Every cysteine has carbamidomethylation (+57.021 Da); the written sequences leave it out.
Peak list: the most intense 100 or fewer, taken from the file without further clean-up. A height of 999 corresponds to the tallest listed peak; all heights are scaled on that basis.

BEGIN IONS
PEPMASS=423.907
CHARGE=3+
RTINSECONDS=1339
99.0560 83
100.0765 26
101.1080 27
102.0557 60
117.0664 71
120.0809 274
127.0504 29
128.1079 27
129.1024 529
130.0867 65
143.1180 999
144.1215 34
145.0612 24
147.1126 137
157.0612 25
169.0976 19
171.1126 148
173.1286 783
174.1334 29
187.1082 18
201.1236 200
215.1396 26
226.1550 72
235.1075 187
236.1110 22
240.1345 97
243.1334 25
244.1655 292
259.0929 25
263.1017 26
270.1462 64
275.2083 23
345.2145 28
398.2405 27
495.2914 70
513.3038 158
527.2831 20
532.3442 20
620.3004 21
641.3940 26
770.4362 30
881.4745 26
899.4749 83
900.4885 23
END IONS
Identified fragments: y1 +K at 147.1126, y2 +P at 244.1655, y3 +T at 345.2145, y5 +PA at 513.3038, y6 +K at 641.3940, y7 +E at 770.4362, y8 +E at 899.4749, b2 +AV at 171.1126, y1-H2O at 129.1024, y1-NH3 at 130.0867, y2-H2O at 226.1550, y4-H2O at 398.2405, y5-H2O at 495.2914, y8-H2O at 881.4745, b3-H2O at 240.1345, a2 at 143.1180, int PA at 169.0976, int SL-CO at 173.1286, int VS at 187.1082, int SL at 201.1236, int LE-CO at 215.1396, int LE at 243.1334, int EE at 259.0929, int PAT at 270.1462, K immonium at 101.1080, E immonium at 102.0557, a2 isotope at 144.1215, int SL-CO isotope at 174.1334
Candidate: AVSLEEKPATPK 99%
Modifications: none
Backbone bonds with an ion: 8 of 11
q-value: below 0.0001
Precursor neutral mass: 1268.699 Da

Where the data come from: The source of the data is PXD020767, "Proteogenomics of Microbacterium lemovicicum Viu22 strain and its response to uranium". Sample source (organism): Microbacterium sp. LEw-1055. Sample details: strain: Viu22. The proteins underwent trypsin digestion. Acquisition instrument: Q Exactive HF.